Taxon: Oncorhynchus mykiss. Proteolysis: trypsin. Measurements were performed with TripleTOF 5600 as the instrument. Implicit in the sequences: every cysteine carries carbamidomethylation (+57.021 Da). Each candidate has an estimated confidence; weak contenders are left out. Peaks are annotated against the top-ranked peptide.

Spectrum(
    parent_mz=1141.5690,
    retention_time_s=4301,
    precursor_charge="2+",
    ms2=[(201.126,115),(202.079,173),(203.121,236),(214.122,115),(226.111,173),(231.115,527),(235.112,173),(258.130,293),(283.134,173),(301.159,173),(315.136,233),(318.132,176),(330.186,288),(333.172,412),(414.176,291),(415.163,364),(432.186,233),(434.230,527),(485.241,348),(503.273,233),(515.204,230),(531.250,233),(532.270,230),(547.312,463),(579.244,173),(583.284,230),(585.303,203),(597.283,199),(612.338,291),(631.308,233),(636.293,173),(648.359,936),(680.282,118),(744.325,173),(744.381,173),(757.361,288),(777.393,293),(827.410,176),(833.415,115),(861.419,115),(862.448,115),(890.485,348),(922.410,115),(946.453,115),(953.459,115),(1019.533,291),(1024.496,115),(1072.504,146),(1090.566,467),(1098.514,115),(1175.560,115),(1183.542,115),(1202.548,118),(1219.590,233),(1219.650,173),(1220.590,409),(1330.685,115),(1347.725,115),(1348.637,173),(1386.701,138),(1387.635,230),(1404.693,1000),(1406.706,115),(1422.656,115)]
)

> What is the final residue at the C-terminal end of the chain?
Residue: lysine (K).

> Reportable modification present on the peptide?
No, none.

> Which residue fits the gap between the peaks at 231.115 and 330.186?
Observed difference: 99.071. Matching residue: valine (V). Residue mass: 99.068.

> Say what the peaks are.
y3 +GEK	333.172
y4 +T	434.230
y5 +L	547.312
y6 +T	648.359
y7 +E	777.393
y8 +L	890.485
y9 +E	1019.533
y10 +A	1090.566
y11 +E	1219.590
y13 +GQ	1404.693
b2 +VM	231.115
b3 +V	330.186
b5 +NS	531.250
y13-H2O	1386.701
y13-NH3	1387.635
b8-NH3	861.419
b11-NH3	1175.560
a2	203.121

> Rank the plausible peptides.
VMVNSFTVGQEAELETLTGEK
Posterior probability: 99%